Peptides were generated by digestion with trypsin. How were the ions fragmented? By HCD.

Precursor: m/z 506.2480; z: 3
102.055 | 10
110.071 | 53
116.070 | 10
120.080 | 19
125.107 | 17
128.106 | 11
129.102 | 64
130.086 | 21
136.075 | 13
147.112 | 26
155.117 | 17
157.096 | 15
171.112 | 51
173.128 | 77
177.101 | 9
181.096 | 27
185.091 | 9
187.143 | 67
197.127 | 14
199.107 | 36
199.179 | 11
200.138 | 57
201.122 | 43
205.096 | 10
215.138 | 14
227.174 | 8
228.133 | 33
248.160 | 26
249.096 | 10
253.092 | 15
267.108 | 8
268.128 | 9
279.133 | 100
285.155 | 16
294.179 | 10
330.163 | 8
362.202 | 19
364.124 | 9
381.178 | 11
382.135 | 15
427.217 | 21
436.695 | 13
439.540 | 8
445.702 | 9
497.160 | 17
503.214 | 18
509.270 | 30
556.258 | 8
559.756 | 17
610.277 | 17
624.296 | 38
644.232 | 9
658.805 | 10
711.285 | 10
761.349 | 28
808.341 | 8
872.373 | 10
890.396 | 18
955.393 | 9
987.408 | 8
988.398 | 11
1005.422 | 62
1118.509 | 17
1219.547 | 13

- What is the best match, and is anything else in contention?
  LSPTIDEHDFNTK (confidence 99%)

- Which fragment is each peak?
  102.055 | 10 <Imm-E>
110.071 | 53 <Imm-H>
116.070 | 10 <y(2)-NH3^2>
120.080 | 19 <Imm-F>
125.107 | 17 <none>
128.106 | 11 <none>
129.102 | 64 <y(1)-H2O>
130.086 | 21 <y(1)-NH3>
136.075 | 13 <none>
147.112 | 26 <y(1)>
155.117 | 17 <none>
157.096 | 15 <int(SP-CO)>
171.112 | 51 <int(PT-CO)>
173.128 | 77 <a(2)>
177.101 | 9 <none>
181.096 | 27 <int(PT-H2O)>
185.091 | 9 <int(SP)>
187.143 | 67 <int(TI-CO)>
197.127 | 14 <int(TI-H2O)>
199.107 | 36 <int(PT)>
199.179 | 11 <none>
200.138 | 57 <none>
201.122 | 43 <b(2)>
205.096 | 10 <none>
215.138 | 14 <int(TI)>
227.174 | 8 <none>
228.133 | 33 <none>
248.160 | 26 <y(2)>
249.096 | 10 <int(EH-H2O)>
253.092 | 15 <int(HD)>
267.108 | 8 <int(EH)>
268.128 | 9 <none>
279.133 | 100 <none>
285.155 | 16 <none>
294.179 | 10 <none>
330.163 | 8 <int(TID)>
362.202 | 19 <y(3)>
364.124 | 9 <int(DEH-H2O)>
381.178 | 11 <y(6)^2>
382.135 | 15 <int(DEH)>
427.217 | 21 <int(PTID)>
436.695 | 13 <y(7)-H2O^2>
439.540 | 8 <y(11)^3>
445.702 | 9 <y(7)^2>
497.160 | 17 <int(DEHD)>
503.214 | 18 <y(8)^2>
509.270 | 30 <y(4)>
556.258 | 8 <int(PTIDE)>
559.756 | 17 <y(9)^2>
610.277 | 17 <y(10)^2>
624.296 | 38 <y(5)>
644.232 | 9 <none>
658.805 | 10 <y(11)^2>
711.285 | 10 <none>
761.349 | 28 <y(6)>
808.341 | 8 <none>
872.373 | 10 <none>
890.396 | 18 <y(7)>
955.393 | 9 <none>
987.408 | 8 <y(8)-H2O>
988.398 | 11 <y(8)-NH3>
1005.422 | 62 <y(8)>
1118.509 | 17 <y(9)>
1219.547 | 13 <y(10)>